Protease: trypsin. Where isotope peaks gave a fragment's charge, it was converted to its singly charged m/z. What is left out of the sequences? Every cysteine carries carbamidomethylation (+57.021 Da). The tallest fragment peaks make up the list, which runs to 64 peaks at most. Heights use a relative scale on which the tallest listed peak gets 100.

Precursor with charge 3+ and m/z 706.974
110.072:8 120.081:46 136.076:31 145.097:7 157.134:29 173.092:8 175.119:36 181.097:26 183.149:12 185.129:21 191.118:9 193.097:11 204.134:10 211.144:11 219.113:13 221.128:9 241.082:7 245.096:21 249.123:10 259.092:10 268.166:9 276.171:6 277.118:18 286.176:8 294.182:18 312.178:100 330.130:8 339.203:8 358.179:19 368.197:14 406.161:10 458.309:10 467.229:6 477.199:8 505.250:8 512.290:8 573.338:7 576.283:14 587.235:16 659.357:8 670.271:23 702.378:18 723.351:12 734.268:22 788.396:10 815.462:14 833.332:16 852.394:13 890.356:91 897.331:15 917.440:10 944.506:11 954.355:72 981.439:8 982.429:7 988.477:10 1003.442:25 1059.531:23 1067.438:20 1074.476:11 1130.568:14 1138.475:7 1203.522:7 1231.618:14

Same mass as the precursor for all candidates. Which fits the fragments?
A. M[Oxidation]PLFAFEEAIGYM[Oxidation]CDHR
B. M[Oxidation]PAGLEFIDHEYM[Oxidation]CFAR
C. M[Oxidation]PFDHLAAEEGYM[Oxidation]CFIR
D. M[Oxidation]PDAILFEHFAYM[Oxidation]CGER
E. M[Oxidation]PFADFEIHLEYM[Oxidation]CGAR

The answer is A.

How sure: confident, 99%
Fragment assignments:
- 175.119: y1
- 312.178: y2
- 587.235: y4
- 734.268: y5
- 897.331: y6
- 954.355: y7
- 1067.438: y8
- 1138.475: y9
- 245.096: b2
- 358.179: b3
- 505.250: b4
- 576.283: b5
- 723.351: b6
- 852.394: b7
- 981.439: b8
- 670.271: y5-CH4SO
- 833.332: y6-CH4SO
- 890.356: y7-CH4SO
- 1003.442: y8-CH4SO
- 1074.476: y9-CH4SO
- 1203.522: y10-CH4SO
- 181.097: b2-CH4SO
- 294.182: b3-CH4SO
- 512.290: b5-CH4SO
- 659.357: b6-CH4SO
- 788.396: b7-CH4SO
- 917.440: b8-CH4SO
- 988.477: b9-CH4SO
- 157.134: internal-AI-CO
- 183.149: internal-PL-CO
- 185.129: internal-AI
- 191.118: internal-FA-CO
- 211.144: internal-PL
- 219.113: internal-FA
- 241.082: internal-EE-H2O
- 249.123: internal-FE-CO
- 259.092: internal-EE
- 277.118: internal-FE
- 330.130: internal-EEA
- 406.161: internal-FEE
- 477.199: internal-AFEE
- 110.072: H immonium
- 120.081: F immonium
- 136.076: Y immonium
- 982.429: b8 isotope